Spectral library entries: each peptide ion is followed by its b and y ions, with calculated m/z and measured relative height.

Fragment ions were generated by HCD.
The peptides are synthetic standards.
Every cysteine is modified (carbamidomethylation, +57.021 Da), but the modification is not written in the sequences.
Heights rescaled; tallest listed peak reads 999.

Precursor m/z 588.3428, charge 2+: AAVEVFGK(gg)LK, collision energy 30
706.425 999 y5
805.493 769 y6
934.536 749 y7
559.356 470 y4
371.193 360 b4
242.150 270 b3
143.081 180 b2
1033.604 160 y8
470.261 100 b5
517.306 90 y8(2+)
147.113 60 y1
260.197 60 y2
502.335 50 y3
353.716 30 y5(2+)
403.250 30 y6(2+)
1029.573 20 b9
552.824 10 y9(2+)
617.329 10 b6

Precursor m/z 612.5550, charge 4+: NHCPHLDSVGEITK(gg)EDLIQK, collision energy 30
623.767 999 b11(2+)
745.409 470 y6
559.246 240 b10(2+)
544.801 230 y8(2+)
616.366 220 y5
147.113 210 y1
680.309 210 b12(2+)
252.109 200 b2
275.171 190 y2
987.547 160 y7
323.629 120 b5(2+)
494.277 120 y7(2+)
1088.595 120 y8
481.201 110 b8(2+)
437.685 100 b7(2+)
530.735 100 b9(2+)
730.833 100 b13(2+)
388.255 90 y3
412.140 90 b3
501.340 90 y4
646.251 70 b5
1246.527 60 b11
487.558 50 b13(3+)
778.390 50 y19(3+)
380.171 30 b6(2+)
687.322 30 b17(3+)
694.375 30 y11(2+)
844.939 30 y14(2+)
1030.479 30 b17(2+)

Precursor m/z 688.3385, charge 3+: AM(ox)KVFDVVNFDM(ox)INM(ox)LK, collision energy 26
807.407 999 b7
896.422 949 y7
906.475 599 b8
521.275 559 y4
1157.533 559 y9
634.359 440 y5
1043.490 440 y8
781.395 420 y6
522.249 370 y8(2+)
579.270 300 y9(2+)
708.339 280 b6
1020.518 260 b9
404.207 230 b7(2+)
510.763 230 b9(2+)
147.113 190 y1
219.080 170 b2
446.243 160 b4
584.297 150 b10(2+)
593.312 150 b5
453.741 140 b8(2+)
391.201 130 y6(2+)
407.232 130 y3
260.197 120 y2
628.804 110 y10(2+)
641.810 110 b11(2+)
448.714 100 y7(2+)
347.175 50 b3
354.673 40 b6(2+)
715.328 40 b12(2+)
922.968 40 y15(2+)

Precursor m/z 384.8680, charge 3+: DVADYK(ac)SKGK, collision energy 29
376.719 999 y6(2+)
419.261 969 y4
469.751 919 y8(2+)
589.367 899 y5
752.430 629 y6
434.232 609 y7(2+)
204.134 460 y2
215.103 410 b2
147.113 240 y1
867.457 220 y7
332.229 190 y3
295.187 120 y5(2+)
475.235 120 b8(2+)
286.140 30 b3
210.134 20 y4(2+)

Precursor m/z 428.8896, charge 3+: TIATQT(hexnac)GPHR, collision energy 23
215.139 999 b2
466.252 330 y4
286.176 230 b3
409.231 140 y3
175.119 120 y1
535.765 100 y8(2+)
387.224 80 b4
515.282 20 b5
312.178 10 y2
770.379 10 y5

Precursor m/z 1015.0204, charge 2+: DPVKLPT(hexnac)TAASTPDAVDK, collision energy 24
957.507 999 y17(2+)
553.334 539 b5
1476.706 300 y13
440.250 170 b4
312.155 110 b3
644.325 110 y6
432.245 90 y4
859.446 90 y15(2+)
908.981 40 y16(2+)
1589.791 40 y14
1385.716 30 b12
147.113 20 y1
262.140 20 y2

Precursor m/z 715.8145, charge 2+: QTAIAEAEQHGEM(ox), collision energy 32
1017.394 999 y9
230.114 569 b2
817.315 549 y7
946.357 450 y8
489.176 400 y4
301.151 350 b3
1201.515 320 y11
1130.478 260 y10
746.277 170 y6
166.053 130 y1
617.235 120 y5
352.117 110 y3
414.235 90 b4
1302.563 70 y12

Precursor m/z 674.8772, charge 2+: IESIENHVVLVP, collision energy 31
116.071 999 y1
1021.531 849 b9
1134.615 779 b10
922.463 410 b8
215.139 390 y2
1233.684 310 b11
243.134 230 b2
823.394 210 b7
461.735 160 b8(2+)
511.269 120 b9(2+)
1106.620 80 y10
553.814 60 y10(2+)

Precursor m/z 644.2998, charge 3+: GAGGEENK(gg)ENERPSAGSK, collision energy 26
901.917 999 y16(2+)
780.374 647 y13(2+)
715.853 372 y12(2+)
844.895 274 y14(2+)
873.406 235 y15(2+)
658.831 176 y11(2+)
129.066 118 b2
537.762 118 y10(2+)
892.893 98 b17(2+)
473.241 78 y9(2+)
186.087 59 b3
372.151 59 b5
243.109 39 b4
501.194 39 b6
546.288 39 y6
147.113 20 y1
351.698 20 y7(2+)
693.306 20 b12(2+)
857.375 20 b8

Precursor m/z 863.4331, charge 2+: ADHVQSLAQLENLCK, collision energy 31
324.130 999 b3
423.199 380 b4
307.143 330 y2
1303.667 320 y11
1175.609 280 y10
975.493 260 y8
534.270 190 y4
551.257 190 b5
770.401 190 y13(2+)
663.313 160 y5
1402.736 160 y12
776.397 150 y6
950.469 150 b9
822.410 130 b8
420.228 110 y3
1088.577 110 y9
638.289 100 b6
751.373 100 b7
904.456 90 y7
147.113 60 y1
1063.553 50 b10
1306.639 50 b12
1419.723 50 b13
710.365 40 b13(2+)
1192.596 40 b11
475.738 30 b9(2+)
532.280 30 b10(2+)

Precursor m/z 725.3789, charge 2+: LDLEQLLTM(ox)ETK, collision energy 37
229.118 999 b2
625.286 649 y5
738.370 509 y6
248.160 390 y2
342.202 340 b3
524.238 330 y4
851.454 330 y7
377.203 180 y3
979.513 150 y8
599.304 130 b5
147.113 120 y1
471.245 120 b4
1108.555 90 y9
712.388 50 b6
426.231 40 y7(2+)
1221.640 30 y10
1336.667 30 y11
369.689 20 y6(2+)
490.260 20 y8(2+)

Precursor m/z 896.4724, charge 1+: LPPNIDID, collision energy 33
783.388 999 y7
422.240 300 b4
211.144 280 b2
535.324 270 b5
650.351 250 b6
763.435 210 b7
686.336 200 y6
308.197 30 b3
475.240 10 y4

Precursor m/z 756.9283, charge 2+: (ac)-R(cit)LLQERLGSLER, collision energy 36
175.119 999 y1
200.103 539 b1
313.187 310 b2
415.746 300 y7(2+)
674.383 290 y6
561.299 250 y5
657.380 180 y11(2+)
1338.738 160 b11
600.838 100 y10(2+)
1313.754 100 y11
304.162 90 y2
504.278 80 y4
544.296 80 y9(2+)
426.271 40 b3
417.246 30 y3
480.267 30 y8(2+)

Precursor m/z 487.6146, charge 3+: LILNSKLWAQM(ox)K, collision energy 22
617.834 999 y10(2+)
227.175 150 b2
561.292 100 y9(2+)
674.376 90 y11(2+)
493.244 20 y4
504.271 20 y8(2+)
679.323 20 y5